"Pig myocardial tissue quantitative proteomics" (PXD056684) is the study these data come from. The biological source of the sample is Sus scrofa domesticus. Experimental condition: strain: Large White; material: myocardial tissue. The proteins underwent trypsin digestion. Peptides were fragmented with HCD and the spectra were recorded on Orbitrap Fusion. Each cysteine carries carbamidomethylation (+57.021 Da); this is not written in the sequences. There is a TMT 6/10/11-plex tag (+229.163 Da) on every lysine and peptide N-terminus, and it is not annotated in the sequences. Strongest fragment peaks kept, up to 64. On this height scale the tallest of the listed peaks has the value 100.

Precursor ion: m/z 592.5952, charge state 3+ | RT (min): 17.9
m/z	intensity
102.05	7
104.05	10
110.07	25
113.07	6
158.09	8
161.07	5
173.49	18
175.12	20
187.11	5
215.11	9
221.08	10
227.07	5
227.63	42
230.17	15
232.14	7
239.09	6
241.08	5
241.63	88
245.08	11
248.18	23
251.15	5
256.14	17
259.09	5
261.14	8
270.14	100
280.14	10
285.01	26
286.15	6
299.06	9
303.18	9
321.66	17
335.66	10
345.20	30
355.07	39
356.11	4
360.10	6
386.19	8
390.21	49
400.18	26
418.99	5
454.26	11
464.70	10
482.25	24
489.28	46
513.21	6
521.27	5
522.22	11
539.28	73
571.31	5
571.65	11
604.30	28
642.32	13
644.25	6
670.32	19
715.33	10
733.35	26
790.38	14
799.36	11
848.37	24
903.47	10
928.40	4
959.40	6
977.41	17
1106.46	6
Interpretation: DHGMEEDEDVSAGR
Confidence: very high
Molecular formula: C67[13C]4H111N20[15N]O30S; Mass error: +0.4 ppm; Intensity explained: 74%; Cleavages seen: 13 of 13; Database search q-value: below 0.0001; Source protein: Histidine rich calcium binding protein (HRC, A0A8D1DKP8); Position in protein: 210-223; Protein's organism: Sus scrofa
What each peak is: {"175.12": "y1+", "232.14": "y2+", "303.18": "y3+", "390.21": "y4+", "489.28": "y5+", "604.30": "y6+", "733.35": "y7+", "848.37": "y8+", "977.41": "y9+", "1106.46": "y10+", "345.20": "b1+", "482.25": "b2+", "241.63": "b2++", "539.28": "b3+", "270.14": "b3++", "670.32": "b4+", "335.66": "b4++", "799.36": "b5+", "400.18": "b5++", "928.40": "b6+", "464.70": "b6++", "522.22": "b7++", "644.25": "b9++", "158.09": "y1-NH3+", "215.11": "y2-NH3+", "286.15": "y3-NH3+", "715.33": "y7-H2O+", "959.40": "y9-H2O+", "521.27": "b3-H2O+", "261.14": "b3-H2O++", "513.21": "b7-H2O++", "454.26": "a2+", "642.32": "a4+", "187.11": "internal-VS", "227.07": "internal-ED-H2O", "241.08": "internal-EE-H2O", "245.08": "internal-ED", "259.09": "internal-EE", "360.10": "internal-DED", "102.05": "imm. E", "104.05": "imm. M", "110.07": "imm. H", "230.17": "tag ion"}